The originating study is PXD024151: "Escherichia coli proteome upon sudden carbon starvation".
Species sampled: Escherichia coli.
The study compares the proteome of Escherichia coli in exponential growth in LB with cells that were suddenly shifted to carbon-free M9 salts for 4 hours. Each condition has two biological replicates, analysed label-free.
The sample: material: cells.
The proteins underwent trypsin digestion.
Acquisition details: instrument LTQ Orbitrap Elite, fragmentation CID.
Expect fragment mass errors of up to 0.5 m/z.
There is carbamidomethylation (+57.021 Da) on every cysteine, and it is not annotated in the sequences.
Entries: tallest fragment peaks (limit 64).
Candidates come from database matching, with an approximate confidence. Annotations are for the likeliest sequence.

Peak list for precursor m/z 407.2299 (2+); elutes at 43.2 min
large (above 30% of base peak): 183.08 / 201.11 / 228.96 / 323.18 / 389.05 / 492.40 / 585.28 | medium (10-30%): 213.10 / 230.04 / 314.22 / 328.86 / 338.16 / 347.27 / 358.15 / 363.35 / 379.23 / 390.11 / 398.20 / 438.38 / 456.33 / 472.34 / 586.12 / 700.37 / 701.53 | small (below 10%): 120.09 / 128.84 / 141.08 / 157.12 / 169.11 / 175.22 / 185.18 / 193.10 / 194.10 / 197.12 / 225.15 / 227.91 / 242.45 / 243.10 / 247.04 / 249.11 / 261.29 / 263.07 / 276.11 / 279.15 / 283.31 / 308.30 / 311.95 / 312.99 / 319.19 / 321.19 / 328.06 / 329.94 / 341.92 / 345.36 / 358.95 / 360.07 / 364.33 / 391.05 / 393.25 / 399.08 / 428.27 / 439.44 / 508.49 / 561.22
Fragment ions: a2 (201.11); b2 (228.96); y3-H2O (243.10); y3 (261.29); a3 (314.22); y4 (358.15); y4 M+1 (358.95); p-H2O(2+) (398.20); b4 (456.33); y5 (472.34); y6 (585.28); y6 M+1 (586.12); y7 (700.37)
First choice: LDLNPGGK - 98%
Molecular formula: C35H60N10O12 | Theoretical neutral mass: 812.4392 Da | Mass error: +7.4 ppm | Explained intensity: 42% | Backbone bonds with an ion: 5 of 7 | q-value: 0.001 | Observed mass: 812.445 Da | Stretches of unproven order: G6-K8